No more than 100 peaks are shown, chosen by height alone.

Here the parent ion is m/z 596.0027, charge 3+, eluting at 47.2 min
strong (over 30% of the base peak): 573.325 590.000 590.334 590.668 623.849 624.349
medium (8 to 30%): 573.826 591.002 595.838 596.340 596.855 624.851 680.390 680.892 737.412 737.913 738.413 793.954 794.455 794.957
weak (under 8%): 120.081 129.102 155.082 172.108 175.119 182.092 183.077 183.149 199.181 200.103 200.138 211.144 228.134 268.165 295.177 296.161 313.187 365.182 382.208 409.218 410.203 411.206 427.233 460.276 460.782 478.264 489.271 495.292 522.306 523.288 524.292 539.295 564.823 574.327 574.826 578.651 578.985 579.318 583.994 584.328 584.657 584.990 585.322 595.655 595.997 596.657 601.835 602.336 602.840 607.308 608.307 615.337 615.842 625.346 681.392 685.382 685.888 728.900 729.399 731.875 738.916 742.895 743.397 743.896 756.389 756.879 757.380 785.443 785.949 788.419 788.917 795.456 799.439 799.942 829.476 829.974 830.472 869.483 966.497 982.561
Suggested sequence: QALNITPEQFSRLLR
Probability correct: 99%
Modifications: none
Molecular formula: C79H132N24O23
Calculated mass: 1784.9897 Da
Precursor mass error: -1.9 ppm
Explained intensity: 82%
Cleavages seen: 8 of 14
Peak identities:
120.081	F immonium
172.108	a2
175.119	y1
182.092	b2-18
183.077	b2-17
200.103	b2
200.138	internal-LN-28
228.134	internal-LN
295.177	b3-18
296.161	b3-17
313.187	b3
409.218	b4-18
410.203	b4-17
411.206	b4-17 iso1
427.233	b4
460.276	y7(2+)
460.782	y7(2+) iso1
522.306	b5-18
523.288	b5-17
524.292	b5-17 iso1
573.325	y9(2+)
573.826	y9(2+) iso1
574.327	y9(2+) iso2
574.826	y9(2+) iso3
590.000	p-18(3+)
590.334	p-18(3+) iso1
590.668	p-18(3+) iso2
591.002	p-18(3+) iso3
615.337	y10-17(2+)
615.842	y10-17(2+) iso1
623.849	y10(2+)
624.349	y10(2+) iso1
624.851	y10(2+) iso2
680.390	y11(2+)
680.892	y11(2+) iso1
681.392	y11(2+) iso2
728.900	y12-17(2+)
729.399	y12-17(2+) iso1
737.412	y12(2+)
737.913	y12(2+) iso1
738.413	y12(2+) iso2
738.916	y12(2+) iso3
785.443	y13-17(2+)
785.949	y13-17(2+) iso1
793.954	y13(2+)
794.455	y13(2+) iso1
794.957	y13(2+) iso2
795.456	y13(2+) iso3
829.476	y14(2+)
829.974	y14(2+) iso1
830.472	y14(2+) iso2

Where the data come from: Sample conditions: run type: standard. Fragmentation used: HCD. Sample: chemically synthesised peptides.